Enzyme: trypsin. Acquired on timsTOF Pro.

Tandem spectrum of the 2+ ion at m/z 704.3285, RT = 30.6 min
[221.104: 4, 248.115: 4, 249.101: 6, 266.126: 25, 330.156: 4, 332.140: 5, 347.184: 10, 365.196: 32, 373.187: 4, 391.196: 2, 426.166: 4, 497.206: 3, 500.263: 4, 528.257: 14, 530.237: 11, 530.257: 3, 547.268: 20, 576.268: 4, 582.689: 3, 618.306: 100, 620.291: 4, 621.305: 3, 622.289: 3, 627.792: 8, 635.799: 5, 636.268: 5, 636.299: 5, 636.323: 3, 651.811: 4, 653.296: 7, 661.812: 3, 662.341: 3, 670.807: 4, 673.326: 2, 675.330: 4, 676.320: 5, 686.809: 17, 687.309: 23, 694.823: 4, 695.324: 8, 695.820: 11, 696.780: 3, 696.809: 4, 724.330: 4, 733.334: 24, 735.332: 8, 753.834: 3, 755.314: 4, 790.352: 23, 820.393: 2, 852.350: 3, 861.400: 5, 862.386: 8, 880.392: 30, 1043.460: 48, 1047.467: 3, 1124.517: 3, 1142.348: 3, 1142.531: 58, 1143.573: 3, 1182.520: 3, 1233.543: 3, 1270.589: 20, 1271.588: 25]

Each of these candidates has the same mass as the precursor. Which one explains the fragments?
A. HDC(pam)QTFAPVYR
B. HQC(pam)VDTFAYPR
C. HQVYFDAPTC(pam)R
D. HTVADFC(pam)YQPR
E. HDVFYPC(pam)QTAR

C fits best. b and y ions with a match: 3 for A, 6 for B, 16 for C, 3 for D and 3 for E.

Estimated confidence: 99%
Identified fragments: 248.115 (b2-H2O) | 249.101 (b2-NH3) | 266.126 (b2) | 332.140 (y2-NH3) | 347.184 (b3-H2O) | 365.196 (b3) | 391.196 (int(QVY)) | 426.166 (int(YFD)) | 497.206 (int(YFDA)) | 500.263 (a4) | 528.257 (b4) | 530.237 (y4-NH3) | 530.257 (b9(2+)) | 547.268 (y4) | 618.306 (y5) | 635.799 (y10(2+)) | 636.299 (y10(2+)+i) | 675.330 (b5) | 695.324 (prec-H2O(2+)) | 695.820 (prec-NH3(2+)) | 733.334 (y6) | 790.352 (b6) | 861.400 (b7) | 862.386 (y7-H2O) | 880.392 (y7) | 1043.460 (y8) | 1124.517 (y9-H2O) | 1142.531 (y9) | 1233.543 (b10) | 1270.589 (y10) | 1271.588 (y10+i)